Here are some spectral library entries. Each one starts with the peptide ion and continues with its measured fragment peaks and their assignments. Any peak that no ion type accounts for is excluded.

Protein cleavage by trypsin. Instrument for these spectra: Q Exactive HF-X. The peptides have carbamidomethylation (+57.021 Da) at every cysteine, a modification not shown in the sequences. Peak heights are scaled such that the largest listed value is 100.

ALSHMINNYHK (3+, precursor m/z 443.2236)
104.053 | 10 immonium M
110.071 | 100 immonium H
129.102 | 57 y1-18
130.086 | 19 y1-17
136.075 | 24 immonium Y
147.112 | 25 y1
157.133 | 93 a2
173.128 | 4 int LS-28
185.128 | 16 b2
197.103 | 14 int SH-28
201.123 | 6 int LS
207.088 | 6 int SH-18
225.098 | 85 int SH
244.165 | 4 a3
266.160 | 16 y2-18
269.106 | 10 int HM
284.171 | 25 y2
301.128 | 10 int YH
320.172 | 6 int LSH-18
338.182 | 11 int LSH
356.138 | 33 int SHM
381.223 | 4 a4
392.156 | 4 int NNY
409.217 | 7 b4
447.233 | 9 y3
469.222 | 8 int LSHM
512.263 | 4 a5
520.244 | 6 y8-17^2
528.755 | 22 y8^2
529.213 | 4 int NNYH
540.258 | 9 b5
544.251 | 5 y4-17
561.276 | 9 y4
563.761 | 6 y9-17^2
572.270 | 20 y9^2
620.301 | 4 y10-17^2
628.815 | 5 y10^2
658.294 | 8 y5-17
675.319 | 22 y5
771.378 | 7 y6-17
788.403 | 27 y6
902.418 | 14 y7-17
919.443 | 41 y7
How sure: 0.99